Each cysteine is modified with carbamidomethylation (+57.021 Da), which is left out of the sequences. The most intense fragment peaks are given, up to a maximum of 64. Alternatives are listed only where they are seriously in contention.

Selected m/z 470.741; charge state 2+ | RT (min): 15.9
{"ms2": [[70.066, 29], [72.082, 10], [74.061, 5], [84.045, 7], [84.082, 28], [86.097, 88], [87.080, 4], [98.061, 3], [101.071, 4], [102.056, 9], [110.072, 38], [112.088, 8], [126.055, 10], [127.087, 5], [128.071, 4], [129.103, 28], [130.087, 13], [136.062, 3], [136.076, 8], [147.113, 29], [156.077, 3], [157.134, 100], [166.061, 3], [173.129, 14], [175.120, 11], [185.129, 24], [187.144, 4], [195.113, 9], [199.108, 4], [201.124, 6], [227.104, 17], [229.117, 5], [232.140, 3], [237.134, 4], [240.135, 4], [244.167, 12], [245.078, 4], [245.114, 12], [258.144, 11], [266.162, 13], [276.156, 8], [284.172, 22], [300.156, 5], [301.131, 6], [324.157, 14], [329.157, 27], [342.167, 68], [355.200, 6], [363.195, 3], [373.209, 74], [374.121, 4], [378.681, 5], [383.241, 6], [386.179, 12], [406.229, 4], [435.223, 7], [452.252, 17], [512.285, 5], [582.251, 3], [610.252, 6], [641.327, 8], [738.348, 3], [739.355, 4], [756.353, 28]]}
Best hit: ALDEEVHK 99%
Modifications: none
Formula: C40H65N11O15
Monoisotopic mass: 939.4662 Da
Intensity explained: 53%
Cleavages seen: 7 of 7
From protein: Glutamine--fructose-6-phosphate aminotransferase [isomerizing] 1 (GFPT1, Q06210)
Protein positions: 68-75
Taxon: Homo sapiens
Residues whose order the peaks leave open: none
Explained peaks: y1 = 147.113, y2 = 284.172, y3 = 383.241, y4 = 512.285, y5 = 641.327, y6 = 756.353, y6++ = 378.681, y7++ = 435.223, b2 = 185.129, b3 = 300.156, y1-H2O = 129.103, y1-NH3 = 130.087, y2-H2O = 266.162, y6-H2O = 738.348, a2 = 157.134, internal LD-CO = 201.124, internal LD = 229.117, internal VH = 237.134, internal DE = 245.078, internal DEE = 374.121, imm V = 72.082, imm E-H2O = 84.045, imm K-NH3 = 84.082, imm L/I = 86.097, imm E = 102.056, imm H = 110.072

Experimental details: This one is from Homo sapiens. Conditions of this sample: time: 7 h; method: label-free. Enzyme: trypsin. For these spectra the fragmentation method was HCD.